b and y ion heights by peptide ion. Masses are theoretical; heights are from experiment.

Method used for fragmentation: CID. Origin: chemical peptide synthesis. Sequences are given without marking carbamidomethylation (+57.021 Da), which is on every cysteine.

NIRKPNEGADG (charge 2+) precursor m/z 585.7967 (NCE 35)
mz:228.1343 int:1 "b2"
mz:384.2354 int:6 "b3"
mz:426.7379 int:4 "b7²⁺"
mz:448.1674 int:2 "y5"
mz:455.2487 int:3 "b8²⁺"
mz:472.2332 int:4 "y9²⁺"
mz:490.7672 int:11 "b9²⁺"
mz:512.3303 int:18 "b4"
mz:528.7753 int:3 "y10²⁺"
mz:548.2807 int:100 "b10²⁺"
mz:562.2103 int:2 "y6"
mz:609.3831 int:1 "b5"
mz:659.2631 int:8 "y7"
mz:723.4260 int:6 "b6"
mz:787.3581 int:5 "y8"
mz:852.4686 int:4 "b7"
mz:943.4592 int:5 "y9"

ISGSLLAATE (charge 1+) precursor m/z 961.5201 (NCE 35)
mz:458.2609 int:19 "b5"
mz:504.2664 int:9 "y5"
mz:571.3450 int:27 "b6"
mz:617.3505 int:6 "y6"
mz:642.3821 int:51 "b7"
mz:704.3825 int:1 "y7"
mz:713.4192 int:100 "b8"
mz:761.4039 int:13 "y8"
mz:814.4669 int:40 "b9"
mz:848.4360 int:6 "y9"

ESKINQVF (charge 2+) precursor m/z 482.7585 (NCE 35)
mz:166.0863 int:100 "y1"
mz:265.1547 int:29 "y2"
mz:345.1768 int:4 "b3"
mz:350.6848 int:10 "b6²⁺"
mz:374.7213 int:4 "y6²⁺"
mz:393.2133 int:10 "y3"
mz:400.2191 int:88 "b7²⁺"
mz:458.2609 int:4 "b4"
mz:507.2562 int:10 "y4"
mz:572.3038 int:4 "b5"
mz:620.3402 int:4 "y5"
mz:700.3624 int:25 "b6"
mz:748.4352 int:6 "y6"
mz:799.4308 int:57 "b7"
mz:835.4672 int:10 "y7"

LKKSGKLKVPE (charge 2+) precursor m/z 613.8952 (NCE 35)
mz:242.1863 int:10 "b2"
mz:245.1132 int:59 "y2"
mz:344.1816 int:5 "y3"
mz:357.2314 int:9 "y6²⁺"
mz:370.2813 int:4 "b3"
mz:385.7422 int:1 "y7²⁺"
mz:429.2582 int:1 "y8²⁺"
mz:457.3133 int:1 "b4"
mz:491.8422 int:5 "b9²⁺"
mz:493.3057 int:20 "y9²⁺"
mz:514.3348 int:3 "b5"
mz:540.3686 int:14 "b10²⁺"
mz:557.3531 int:9 "y10²⁺"
mz:585.3607 int:16 "y5"
mz:642.4297 int:11 "b6"
mz:713.4556 int:1 "y6"
mz:755.5138 int:8 "b7"
mz:770.4771 int:9 "y7"
mz:857.5091 int:17 "y8"
mz:883.6088 int:14 "b8"
mz:982.6772 int:100 "b9"
mz:985.6041 int:31 "y9"

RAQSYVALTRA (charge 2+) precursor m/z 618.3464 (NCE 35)
mz:228.1455 int:2 "b2"
mz:246.1561 int:1 "y2"
mz:347.2037 int:2 "y3"
mz:353.1876 int:2 "b6²⁺"
mz:356.2041 int:4 "b3"
mz:388.7061 int:2 "b7²⁺"
mz:443.2361 int:8 "b4"
mz:445.2481 int:2 "b8²⁺"
mz:460.2878 int:4 "y4"
mz:495.7720 int:18 "b9²⁺"
mz:504.7773 int:26 "y9²⁺"
mz:531.3250 int:9 "y5"
mz:540.2958 int:2 "y10²⁺"
mz:573.8226 int:100 "b10²⁺"
mz:606.2994 int:5 "b5"
mz:630.3933 int:7 "y6"
mz:705.3679 int:27 "b6"
mz:776.4050 int:38 "b7"
mz:793.4567 int:8 "y7"
mz:880.4887 int:22 "y8"
mz:889.4890 int:35 "b8"
mz:990.5367 int:18 "b9"
mz:1008.5472 int:26 "y9"
mz:1079.5844 int:22 "y10"

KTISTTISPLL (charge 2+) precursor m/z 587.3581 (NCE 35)
mz:245.1860 int:7 "y2"
mz:342.2387 int:56 "y3"
mz:343.2340 int:14 "b3"
mz:416.7424 int:2 "b8²⁺"
mz:429.2708 int:70 "y4"
mz:430.2660 int:17 "b4"
mz:465.2687 int:21 "b9²⁺"
mz:521.8108 int:50 "b10²⁺"
mz:531.3137 int:19 "b5"
mz:542.3548 int:7 "y5"
mz:632.3614 int:7 "b6"
mz:643.4025 int:12 "y6"
mz:744.4502 int:7 "y7"
mz:745.4454 int:88 "b7"
mz:831.4822 int:13 "y8"
mz:832.4775 int:100 "b8"
mz:929.5302 int:5 "b9"
mz:944.5663 int:4 "y9"
mz:1042.6143 int:25 "b10"

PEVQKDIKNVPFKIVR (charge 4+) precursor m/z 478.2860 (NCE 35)
mz:227.1026 int:5 "b2"
mz:274.1874 int:2 "y2"
mz:326.1711 int:2 "b3"
mz:349.1794 int:9 "b6²⁺"
mz:367.5695 int:2 "y9³⁺"
mz:380.2474 int:9 "y6²⁺"
mz:384.5522 int:1 "b10³⁺"
mz:387.2714 int:10 "y3"
mz:405.7214 int:100 "b7²⁺"
mz:416.9031 int:3 "b11³⁺"
mz:429.7816 int:4 "y7²⁺"
mz:443.6065 int:11 "y11³⁺"
mz:454.2296 int:6 "b4"
mz:465.9259 int:6 "b12³⁺"
mz:469.7689 int:13 "b8²⁺"
mz:486.3048 int:1 "y12³⁺"
mz:486.8031 int:6 "y8²⁺"
mz:508.6242 int:2 "b13³⁺"
mz:515.3664 int:7 "y4"
mz:526.7904 int:3 "b9²⁺"
mz:528.9910 int:5 "y13³⁺"
mz:546.3189 int:3 "b14³⁺"
mz:550.8506 int:11 "y9²⁺"
mz:562.0138 int:17 "y14³⁺"
mz:579.3417 int:4 "b15³⁺"
mz:582.3246 int:4 "b5"
mz:605.0280 int:25 "y15³⁺"
mz:607.3926 int:24 "y10²⁺"
mz:624.8510 int:3 "b11²⁺"
mz:662.4348 int:3 "y5"
mz:664.9061 int:10 "y11²⁺"
mz:697.3515 int:10 "b6"
mz:698.3852 int:10 "b12²⁺"
mz:728.9536 int:7 "y12²⁺"
mz:759.4875 int:8 "y6"

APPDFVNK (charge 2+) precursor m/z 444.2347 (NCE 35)
mz:169.0972 int:19 "b2"
mz:360.2242 int:17 "y3"
mz:408.7162 int:47 "y7²⁺"
mz:507.2926 int:1 "y4"
mz:622.3195 int:2 "y5"
mz:627.3137 int:1 "b6"
mz:719.3723 int:100 "y6"

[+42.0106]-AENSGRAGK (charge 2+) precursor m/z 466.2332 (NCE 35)
mz:147.1128 int:8 "y1"
mz:204.1343 int:7 "y2"
mz:243.0975 int:30 "b2"
mz:288.1666 int:8 "y6²⁺"
mz:329.1512 int:6 "b6²⁺"
mz:345.1881 int:100 "y7²⁺"
mz:357.1405 int:9 "b3"
mz:393.1805 int:12 "b8²⁺"
mz:409.7094 int:93 "y8²⁺"
mz:431.2725 int:10 "y4"
mz:444.1725 int:18 "b4"
mz:488.2939 int:82 "y5"
mz:501.1940 int:11 "b5"
mz:575.3260 int:81 "y6"
mz:657.2951 int:13 "b6"
mz:689.3689 int:89 "y7"
mz:728.3322 int:24 "b7"
mz:785.3536 int:17 "b8"
mz:818.4115 int:5 "y8"

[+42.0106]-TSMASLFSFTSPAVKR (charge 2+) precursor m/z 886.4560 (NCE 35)
mz:303.2139 int:5 "y2"
mz:362.1380 int:29 "b3"
mz:402.2823 int:2 "y3"
mz:433.1751 int:35 "b4"
mz:453.2638 int:1 "y8²⁺"
mz:473.3195 int:4 "y4"
mz:496.7798 int:3 "y9²⁺"
mz:520.2072 int:14 "b5"
mz:570.3722 int:42 "y5"
mz:626.8561 int:13 "y11²⁺"
mz:633.2913 int:17 "b6"
mz:657.4042 int:44 "y6"
mz:670.3721 int:17 "y12²⁺"
mz:705.8906 int:11 "y13²⁺"
mz:758.4519 int:54 "y7"
mz:771.4109 int:7 "y14²⁺"
mz:780.3597 int:22 "b7"
mz:814.9269 int:16 "y15²⁺"
mz:867.3917 int:6 "b8"
mz:905.5203 int:49 "y8"
mz:992.5524 int:100 "y9"
mz:1115.5078 int:3 "b10"
mz:1139.6207 int:99 "y10"
mz:1202.5398 int:2 "b11"
mz:1252.7048 int:19 "y11"
mz:1339.7368 int:23 "y12"
mz:1410.7739 int:9 "y13"

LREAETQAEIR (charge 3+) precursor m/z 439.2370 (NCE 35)
mz:175.1190 int:4 "y1"
mz:244.6450 int:4 "y4²⁺"
mz:270.1924 int:3 "b2"
mz:288.2030 int:16 "y2"
mz:300.1610 int:13 "b5²⁺"
mz:308.6743 int:12 "y5²⁺"
mz:350.6848 int:31 "b6²⁺"
mz:359.1981 int:28 "y6²⁺"
mz:399.2350 int:1 "b3"
mz:414.7141 int:84 "b7²⁺"
mz:417.2456 int:39 "y3"
mz:423.7194 int:2 "y7²⁺"
mz:450.2327 int:23 "b8²⁺"
mz:470.2722 int:4 "b4"
mz:488.2827 int:100 "y4"
mz:514.7540 int:6 "b9²⁺"
mz:571.2960 int:6 "b10²⁺"
mz:599.3148 int:23 "b5"
mz:616.3413 int:17 "y5"
mz:700.3624 int:11 "b6"
mz:717.3890 int:3 "y6"
mz:828.4210 int:4 "b7"